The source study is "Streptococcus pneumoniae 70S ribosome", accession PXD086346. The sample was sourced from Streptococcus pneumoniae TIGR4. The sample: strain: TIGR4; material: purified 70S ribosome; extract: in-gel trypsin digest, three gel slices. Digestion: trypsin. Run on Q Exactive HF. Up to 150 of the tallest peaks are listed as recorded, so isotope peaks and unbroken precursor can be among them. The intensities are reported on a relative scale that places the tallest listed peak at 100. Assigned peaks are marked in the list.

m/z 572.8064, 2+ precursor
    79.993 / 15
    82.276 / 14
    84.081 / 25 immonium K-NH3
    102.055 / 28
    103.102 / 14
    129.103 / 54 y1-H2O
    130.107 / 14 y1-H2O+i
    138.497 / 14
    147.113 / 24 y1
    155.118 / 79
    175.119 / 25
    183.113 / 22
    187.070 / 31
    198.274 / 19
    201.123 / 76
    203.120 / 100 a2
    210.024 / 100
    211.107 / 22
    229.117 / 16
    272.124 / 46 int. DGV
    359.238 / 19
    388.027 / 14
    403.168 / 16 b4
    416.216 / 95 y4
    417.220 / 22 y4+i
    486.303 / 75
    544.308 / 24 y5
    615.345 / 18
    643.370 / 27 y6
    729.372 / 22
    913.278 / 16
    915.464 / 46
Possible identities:
1) VMDGVVKPGDK (0.99)
Mods: none
Error: +2.1 ppm
Share of listed intensity explained: 39%
Bond coverage: 5 of 10
Organism: Streptococcus pneumoniae
Observed mass: 1143.598 Da